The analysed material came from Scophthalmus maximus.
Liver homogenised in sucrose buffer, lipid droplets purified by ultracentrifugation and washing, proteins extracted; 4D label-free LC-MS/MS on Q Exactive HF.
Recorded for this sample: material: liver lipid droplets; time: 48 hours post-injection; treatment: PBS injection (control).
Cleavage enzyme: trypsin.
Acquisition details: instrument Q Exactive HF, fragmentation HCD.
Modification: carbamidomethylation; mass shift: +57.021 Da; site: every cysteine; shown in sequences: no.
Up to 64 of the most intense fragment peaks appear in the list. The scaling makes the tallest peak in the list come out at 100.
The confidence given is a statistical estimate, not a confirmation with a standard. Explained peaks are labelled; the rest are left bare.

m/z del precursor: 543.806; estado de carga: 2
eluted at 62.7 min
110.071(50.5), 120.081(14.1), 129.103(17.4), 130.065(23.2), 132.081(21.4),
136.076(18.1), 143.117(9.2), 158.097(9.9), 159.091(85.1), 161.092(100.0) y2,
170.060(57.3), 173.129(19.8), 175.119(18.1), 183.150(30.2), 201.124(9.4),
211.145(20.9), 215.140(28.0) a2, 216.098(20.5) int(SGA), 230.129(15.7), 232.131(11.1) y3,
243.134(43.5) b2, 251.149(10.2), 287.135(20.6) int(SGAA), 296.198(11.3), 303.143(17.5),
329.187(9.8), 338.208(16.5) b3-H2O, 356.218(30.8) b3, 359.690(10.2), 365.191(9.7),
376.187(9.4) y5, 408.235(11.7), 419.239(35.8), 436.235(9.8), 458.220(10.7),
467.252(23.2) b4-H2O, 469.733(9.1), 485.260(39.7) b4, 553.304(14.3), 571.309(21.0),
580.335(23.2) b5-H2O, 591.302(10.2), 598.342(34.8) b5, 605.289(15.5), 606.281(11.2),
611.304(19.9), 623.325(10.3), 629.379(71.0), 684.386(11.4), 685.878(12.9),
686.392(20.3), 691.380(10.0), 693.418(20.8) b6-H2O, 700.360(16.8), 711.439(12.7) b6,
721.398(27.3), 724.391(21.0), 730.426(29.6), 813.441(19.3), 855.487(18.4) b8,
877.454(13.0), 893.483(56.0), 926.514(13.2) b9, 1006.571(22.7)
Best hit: ELIEIISGAAA
Posterior probability: 0.99
Cleavages seen: 7 of 10
Precursor neutral mass: 1085.597 Da
Termini: one end was not made by the enzyme
Stretches of unproven order: E1-L2, S7-G8